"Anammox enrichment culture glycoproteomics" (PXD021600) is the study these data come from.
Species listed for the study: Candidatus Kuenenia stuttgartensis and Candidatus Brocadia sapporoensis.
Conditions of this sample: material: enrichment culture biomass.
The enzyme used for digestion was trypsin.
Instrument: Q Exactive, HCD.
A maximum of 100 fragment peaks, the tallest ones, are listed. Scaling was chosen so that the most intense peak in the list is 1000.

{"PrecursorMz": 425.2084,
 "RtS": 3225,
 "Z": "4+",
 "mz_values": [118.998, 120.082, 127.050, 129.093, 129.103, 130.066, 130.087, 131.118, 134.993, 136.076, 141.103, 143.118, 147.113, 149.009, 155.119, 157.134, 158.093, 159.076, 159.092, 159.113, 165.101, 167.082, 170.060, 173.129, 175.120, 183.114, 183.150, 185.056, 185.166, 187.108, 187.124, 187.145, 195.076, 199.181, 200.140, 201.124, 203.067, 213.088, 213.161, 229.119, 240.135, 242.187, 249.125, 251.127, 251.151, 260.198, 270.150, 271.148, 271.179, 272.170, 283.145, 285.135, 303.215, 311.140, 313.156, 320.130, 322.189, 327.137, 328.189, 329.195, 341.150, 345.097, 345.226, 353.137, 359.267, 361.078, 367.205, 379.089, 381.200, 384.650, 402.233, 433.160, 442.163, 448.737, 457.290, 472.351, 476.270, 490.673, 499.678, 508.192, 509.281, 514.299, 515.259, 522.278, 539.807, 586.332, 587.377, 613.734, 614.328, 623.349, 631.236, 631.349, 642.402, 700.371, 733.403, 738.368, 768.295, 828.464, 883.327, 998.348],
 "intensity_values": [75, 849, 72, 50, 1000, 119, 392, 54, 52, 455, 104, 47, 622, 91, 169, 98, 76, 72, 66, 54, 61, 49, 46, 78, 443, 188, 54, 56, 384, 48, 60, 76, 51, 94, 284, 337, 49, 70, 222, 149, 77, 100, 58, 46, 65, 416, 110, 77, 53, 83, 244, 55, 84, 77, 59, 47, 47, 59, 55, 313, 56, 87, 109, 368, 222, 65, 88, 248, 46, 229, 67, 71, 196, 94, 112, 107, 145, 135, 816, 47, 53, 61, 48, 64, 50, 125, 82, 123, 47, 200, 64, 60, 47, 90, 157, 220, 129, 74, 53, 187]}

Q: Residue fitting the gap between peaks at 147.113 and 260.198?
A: The step is 113.085; leucine or isoleucine (L/I) has residue mass 113.084 and matches it.

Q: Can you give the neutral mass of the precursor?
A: The expression (m/z − 1.00728) × 4 evaluates to 1696.804 Da.

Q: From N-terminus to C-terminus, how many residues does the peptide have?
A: 14 amino acid residues.

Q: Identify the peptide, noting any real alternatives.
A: DDHRDEDDIDLVIK 0.99

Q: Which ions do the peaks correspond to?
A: 147.113 (y1), 260.198 (y2), 359.267 (y3), 472.351 (y4), 587.377 (y5), 320.130 (b5++), 768.295 (b6), 384.650 (b6++), 883.327 (b7), 442.163 (b7++), 998.348 (b8), 499.678 (b8++), 613.734 (b10++), 129.103 (y1-H2O), 130.087 (y1-NH3), 242.187 (y2-H2O), 433.160 (b7-H2O++), 490.673 (b8-H2O++), 203.067 (a2), 328.189 (internal DLV)

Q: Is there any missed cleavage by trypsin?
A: 1, after R4.

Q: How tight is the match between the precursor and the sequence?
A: The deviation from the calculated m/z of 425.2049 is +8.3 ppm.